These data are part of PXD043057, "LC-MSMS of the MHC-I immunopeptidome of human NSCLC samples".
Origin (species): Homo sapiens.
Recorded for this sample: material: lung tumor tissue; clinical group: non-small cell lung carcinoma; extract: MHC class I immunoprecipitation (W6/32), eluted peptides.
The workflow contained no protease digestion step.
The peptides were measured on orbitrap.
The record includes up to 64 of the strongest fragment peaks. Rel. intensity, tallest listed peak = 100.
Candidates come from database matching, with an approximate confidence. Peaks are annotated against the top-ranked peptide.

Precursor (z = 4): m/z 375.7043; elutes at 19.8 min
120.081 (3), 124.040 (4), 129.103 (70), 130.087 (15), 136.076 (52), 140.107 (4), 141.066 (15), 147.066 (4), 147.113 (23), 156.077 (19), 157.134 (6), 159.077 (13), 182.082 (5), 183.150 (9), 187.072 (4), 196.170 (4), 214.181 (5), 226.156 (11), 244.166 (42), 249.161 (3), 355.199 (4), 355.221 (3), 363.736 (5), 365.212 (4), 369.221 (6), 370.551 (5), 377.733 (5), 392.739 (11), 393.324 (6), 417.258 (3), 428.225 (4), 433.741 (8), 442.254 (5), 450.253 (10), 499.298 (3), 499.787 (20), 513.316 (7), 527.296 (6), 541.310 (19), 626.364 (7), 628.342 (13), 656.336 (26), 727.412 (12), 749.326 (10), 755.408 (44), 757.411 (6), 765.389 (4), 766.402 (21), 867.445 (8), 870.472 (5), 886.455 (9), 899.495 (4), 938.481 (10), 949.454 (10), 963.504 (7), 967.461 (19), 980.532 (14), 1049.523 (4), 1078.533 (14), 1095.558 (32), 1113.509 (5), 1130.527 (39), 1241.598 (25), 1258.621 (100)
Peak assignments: 147.113 (y1) | 980.532 (y7) | 1095.558 (y8) | 1258.621 (y9) | 129.103 (y1-18) | 130.087 (y1-17) | 963.504 (y7-17) | 1078.533 (y8-17) | 1241.598 (y9-17) | 136.076 (Y immonium)
Putative IDs:
1. KIYDREQTRYK (confidence 90%)
Elemental formula: C66H106N20O20
Matched intensity: 39%
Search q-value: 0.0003
Neutral mass: 1498.788 Da
Order not shown by the fragments: K1-I2, R5-Y10